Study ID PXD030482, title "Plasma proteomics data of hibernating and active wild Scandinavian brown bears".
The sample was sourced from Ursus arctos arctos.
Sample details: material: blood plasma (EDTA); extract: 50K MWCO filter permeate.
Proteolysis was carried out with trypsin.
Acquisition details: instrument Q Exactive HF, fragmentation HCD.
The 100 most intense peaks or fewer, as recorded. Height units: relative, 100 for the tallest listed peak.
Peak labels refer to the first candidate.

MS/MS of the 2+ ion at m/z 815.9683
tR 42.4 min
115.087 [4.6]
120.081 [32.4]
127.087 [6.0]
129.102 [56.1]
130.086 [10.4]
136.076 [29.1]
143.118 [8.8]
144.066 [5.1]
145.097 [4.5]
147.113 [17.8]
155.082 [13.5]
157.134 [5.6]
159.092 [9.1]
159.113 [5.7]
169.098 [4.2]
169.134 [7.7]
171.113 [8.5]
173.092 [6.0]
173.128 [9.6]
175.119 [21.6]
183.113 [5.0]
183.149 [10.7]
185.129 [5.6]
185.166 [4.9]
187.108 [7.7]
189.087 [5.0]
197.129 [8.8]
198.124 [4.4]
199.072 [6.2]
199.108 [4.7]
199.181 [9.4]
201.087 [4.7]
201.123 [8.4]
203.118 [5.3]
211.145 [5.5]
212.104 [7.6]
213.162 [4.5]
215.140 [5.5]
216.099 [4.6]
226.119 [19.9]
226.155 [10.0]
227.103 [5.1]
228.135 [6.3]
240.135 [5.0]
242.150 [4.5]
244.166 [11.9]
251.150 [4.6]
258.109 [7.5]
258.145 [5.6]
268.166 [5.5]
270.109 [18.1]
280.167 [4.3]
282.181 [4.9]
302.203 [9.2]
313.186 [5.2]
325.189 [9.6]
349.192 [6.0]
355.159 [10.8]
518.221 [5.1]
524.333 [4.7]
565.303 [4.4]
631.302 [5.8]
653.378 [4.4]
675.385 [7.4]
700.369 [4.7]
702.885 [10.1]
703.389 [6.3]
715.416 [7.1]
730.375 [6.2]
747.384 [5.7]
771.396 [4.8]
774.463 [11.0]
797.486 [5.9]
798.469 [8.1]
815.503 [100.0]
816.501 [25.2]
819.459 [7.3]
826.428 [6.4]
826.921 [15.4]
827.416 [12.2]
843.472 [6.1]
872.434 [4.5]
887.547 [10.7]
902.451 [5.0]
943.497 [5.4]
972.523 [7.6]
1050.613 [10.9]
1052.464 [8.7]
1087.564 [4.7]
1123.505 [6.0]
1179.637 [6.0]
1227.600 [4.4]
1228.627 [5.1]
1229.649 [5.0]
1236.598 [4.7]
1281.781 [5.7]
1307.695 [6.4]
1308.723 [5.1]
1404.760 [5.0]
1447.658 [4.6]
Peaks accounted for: 129.102 (y1-H2O); 136.076 (Y immonium); 147.113 (y1); 774.463 (y7); 1050.613 (y9); 887.547 (y8); 130.086 (y1-NH3); 702.885 (y13(2+)); 199.181 (a2); 675.385 (y6); 1307.695 (y12); 703.389 (y13(2+) isotope); 1179.637 (y10); 349.192 (y3); 1404.760 (y13)
Rank 1: LLPGAEYLVNVIAMK (prob. 0.99)
Modifications: none | Bonds covered: 9 of 14 | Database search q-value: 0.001 | Residues whose order the peaks leave open: G4-A5, N10-I12, A13-M14